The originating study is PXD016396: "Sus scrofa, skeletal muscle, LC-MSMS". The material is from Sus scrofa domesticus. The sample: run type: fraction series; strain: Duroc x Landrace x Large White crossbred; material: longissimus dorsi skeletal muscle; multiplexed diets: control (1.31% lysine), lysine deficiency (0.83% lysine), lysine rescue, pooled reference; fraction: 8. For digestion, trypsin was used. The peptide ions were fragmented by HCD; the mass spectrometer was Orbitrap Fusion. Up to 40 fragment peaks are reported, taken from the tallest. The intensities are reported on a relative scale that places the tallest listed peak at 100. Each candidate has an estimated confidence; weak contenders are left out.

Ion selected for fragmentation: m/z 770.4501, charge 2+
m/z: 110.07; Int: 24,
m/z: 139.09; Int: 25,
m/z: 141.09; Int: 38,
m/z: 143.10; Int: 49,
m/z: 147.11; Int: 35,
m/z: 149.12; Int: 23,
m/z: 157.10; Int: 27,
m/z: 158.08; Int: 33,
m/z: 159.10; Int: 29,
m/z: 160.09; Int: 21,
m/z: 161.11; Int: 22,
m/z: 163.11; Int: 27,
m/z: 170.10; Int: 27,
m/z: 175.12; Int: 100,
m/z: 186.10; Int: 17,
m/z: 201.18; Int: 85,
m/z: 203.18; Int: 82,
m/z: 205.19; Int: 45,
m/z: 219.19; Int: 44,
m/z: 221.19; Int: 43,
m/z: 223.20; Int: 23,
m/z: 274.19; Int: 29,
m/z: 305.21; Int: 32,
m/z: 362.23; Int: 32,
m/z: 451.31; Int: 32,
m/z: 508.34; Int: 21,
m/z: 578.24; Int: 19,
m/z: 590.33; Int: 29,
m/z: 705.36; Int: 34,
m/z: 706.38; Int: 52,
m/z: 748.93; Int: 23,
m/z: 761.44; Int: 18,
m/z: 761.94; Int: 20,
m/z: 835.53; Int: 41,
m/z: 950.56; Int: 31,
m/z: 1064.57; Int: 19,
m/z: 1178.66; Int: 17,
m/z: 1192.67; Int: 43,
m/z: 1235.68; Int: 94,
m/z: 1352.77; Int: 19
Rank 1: [iTRAQ8plex]-GEVDDLK[iTRAQ8plex]R
Confidence: very low, 30%
Could also be: [iTRAQ8plex]-GLDDIK[iTRAQ8plex]DR (very low, 30%); something else (low, 40%)
Neutral mass: 1538.886 Da
Fragment matches (top candidate):
* 175.12 = y1
* 305.21 = intact tag
* 362.23 = b1
* 590.33 = b3
* 705.36 = b4
* 761.44 = precursor-H2O^2
* 761.94 = precursor-NH3^2
* 835.53 = y4
* 950.56 = y5
* 1178.66 = y7